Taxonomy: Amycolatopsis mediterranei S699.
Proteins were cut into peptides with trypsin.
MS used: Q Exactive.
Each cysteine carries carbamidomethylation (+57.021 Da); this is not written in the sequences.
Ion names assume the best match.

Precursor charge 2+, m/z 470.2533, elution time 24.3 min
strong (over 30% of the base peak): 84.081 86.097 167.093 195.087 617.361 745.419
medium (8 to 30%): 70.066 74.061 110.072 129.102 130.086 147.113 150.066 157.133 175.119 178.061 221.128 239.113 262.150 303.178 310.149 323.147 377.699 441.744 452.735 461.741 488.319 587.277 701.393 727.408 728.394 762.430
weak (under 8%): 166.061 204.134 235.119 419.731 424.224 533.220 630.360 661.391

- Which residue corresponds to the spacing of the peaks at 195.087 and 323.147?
  Taking the difference yields 128.060, in agreement with glutamine (Q), residue mass 128.059.

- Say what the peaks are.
  imm L/I (86.097), imm H (110.072), a2 (167.093), y1 (175.119), b2 (195.087), y2 (262.150), b3 (323.147), y7++ (441.744), prec-NH3++ (461.741), y4 (488.319), y5 (617.361), y6-H2O (727.408), y6-NH3 (728.394), y6 (745.419)

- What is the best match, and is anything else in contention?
  - GHQELISR (very strong)
Probably mixed in: THAVLDAGR (2+, m/z 470.25): b2 (239.113), y3 (303.178), b3 (310.149), y6 (630.360), y7 (701.393)